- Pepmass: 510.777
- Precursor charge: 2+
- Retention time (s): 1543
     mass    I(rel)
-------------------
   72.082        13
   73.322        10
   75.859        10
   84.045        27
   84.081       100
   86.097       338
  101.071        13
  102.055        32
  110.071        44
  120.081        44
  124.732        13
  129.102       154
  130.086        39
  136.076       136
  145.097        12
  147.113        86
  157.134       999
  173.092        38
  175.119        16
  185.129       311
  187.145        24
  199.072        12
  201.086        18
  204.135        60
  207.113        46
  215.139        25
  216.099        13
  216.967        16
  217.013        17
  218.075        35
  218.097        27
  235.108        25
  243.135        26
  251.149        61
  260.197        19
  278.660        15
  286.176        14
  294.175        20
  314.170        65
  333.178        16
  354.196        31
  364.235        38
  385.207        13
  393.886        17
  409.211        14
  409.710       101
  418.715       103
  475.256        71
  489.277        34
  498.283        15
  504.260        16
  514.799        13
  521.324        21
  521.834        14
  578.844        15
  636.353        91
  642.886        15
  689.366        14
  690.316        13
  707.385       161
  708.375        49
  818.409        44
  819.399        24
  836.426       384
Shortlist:
* AIEAFREGK | secure, 99%
PTMs: none | Calculated monoisotopic mass: 1019.5400 Da | Share of listed intensity explained: 81% | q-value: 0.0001 | From protein: Probable ATP-dependent RNA helicase DDX41 (Ddx41, Q91VN6) | Location: 474-482 | Species: Mus musculus | Observed mass: 1019.539 Da
Annotated peaks: 84.045 imm E-H2O, 84.081 imm K-NH3, 86.097 imm L/I, 102.055 imm E, 120.081 imm F, 129.102 y1-H2O, 130.086 y1-NH3, 147.113 y1, 157.134 a2, 173.092 internal EA-CO, 185.129 b2, 201.086 internal EA, 204.135 y2, 215.139 internal IE-CO, 243.135 internal IE, 286.176 a3, 314.170 b3, 333.178 y3, 354.196 y6²⁺, 385.207 b4, 409.211 b7²⁺, 409.710 y7-H2O²⁺, 418.715 y7²⁺, 475.256 y8²⁺, 489.277 y4, 504.260 internal EAFR, 636.353 y5, 689.366 y6-H2O, 707.385 y6, 818.409 y7-H2O, 819.399 y7-NH3, 836.426 y7

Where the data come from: Organism(s): Mus musculus. Conditions of this sample: strain: NRAS-mutated mouse melanoma cells; material: cultured melanoma cells; medium: HAM F-12 with 10% fetal bovine serum; extract: anti-ARAF immunoprecipitation, on-bead tryptic digest. Digested with trypsin. Instrument and fragmentation method: Q Exactive HF-X, HCD.